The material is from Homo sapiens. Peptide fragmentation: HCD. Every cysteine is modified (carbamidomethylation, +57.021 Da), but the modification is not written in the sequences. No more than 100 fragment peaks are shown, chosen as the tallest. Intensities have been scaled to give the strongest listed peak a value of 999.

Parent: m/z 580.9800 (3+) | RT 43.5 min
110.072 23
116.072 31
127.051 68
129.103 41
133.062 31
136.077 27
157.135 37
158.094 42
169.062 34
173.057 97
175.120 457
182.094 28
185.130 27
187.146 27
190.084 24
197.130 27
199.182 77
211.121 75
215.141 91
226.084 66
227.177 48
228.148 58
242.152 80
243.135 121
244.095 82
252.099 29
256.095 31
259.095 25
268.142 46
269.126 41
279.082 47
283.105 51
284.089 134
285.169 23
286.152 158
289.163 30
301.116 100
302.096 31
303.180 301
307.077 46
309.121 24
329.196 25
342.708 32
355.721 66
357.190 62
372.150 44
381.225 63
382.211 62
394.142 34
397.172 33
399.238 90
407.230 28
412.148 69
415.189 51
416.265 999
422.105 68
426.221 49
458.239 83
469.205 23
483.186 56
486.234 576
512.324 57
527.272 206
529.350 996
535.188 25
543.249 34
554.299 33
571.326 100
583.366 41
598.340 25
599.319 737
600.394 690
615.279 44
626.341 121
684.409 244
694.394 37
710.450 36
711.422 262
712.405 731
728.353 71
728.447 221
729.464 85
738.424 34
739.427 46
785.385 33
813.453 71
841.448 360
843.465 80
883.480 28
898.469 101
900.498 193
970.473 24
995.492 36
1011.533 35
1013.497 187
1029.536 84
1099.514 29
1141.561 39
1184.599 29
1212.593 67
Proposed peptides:
  AREEILEGDQAILQR (90%)
Modified residues: none
Formula: C73H125N23O26
Error: +0.9 ppm
Protein: Arf-GAP with SH3 domain, ANK repeat and PH domain-containing protein 3 (ASAP3, Q8TDY4)
Protein positions: 40-54
Species: Homo sapiens
Order not fixed by the main ion series: A1-R2
Peak identities:
- int AI-CO, 157.14
- y(1)-NH3, 158.09
- int GD, 173.06
- y(1), 175.12
- int AI, 185.13
- int IL-CO, 199.18
- b(2)-NH3, 211.12
- int EI-CO, 215.14
- int IL, 227.18
- b(2), 228.15
- int LQ, 242.15
- int EI, 243.14
- int DQ, 244.10
- int EE, 259.10
- y(2)-H2O, 285.17
- y(2)-NH3, 286.15
- int GDQ, 301.12
- y(2), 303.18
- a(3), 329.20
- b(3), 357.19
- y(3)-NH3, 399.24
- y(3), 416.27
- a(4), 458.24
- b(4)-NH3, 469.21
- b(4), 486.23
- y(4)-NH3, 512.32
- y(4), 529.35
- a(5), 571.33
- y(5)-NH3, 583.37
- b(5), 599.32
- a(6), 684.41
- b(6)-H2O, 694.39
- y(6)-NH3, 711.42
- b(6), 712.41
- y(6), 728.45
- a(7), 813.45
- b(7), 841.45
- b(8), 898.47
- y(8), 900.50
- b(9)-H2O, 995.49
- y(9)-H2O, 1011.53
- b(9), 1013.50
- y(9), 1029.54
- b(10), 1141.56
- a(11), 1184.60
- b(11), 1212.59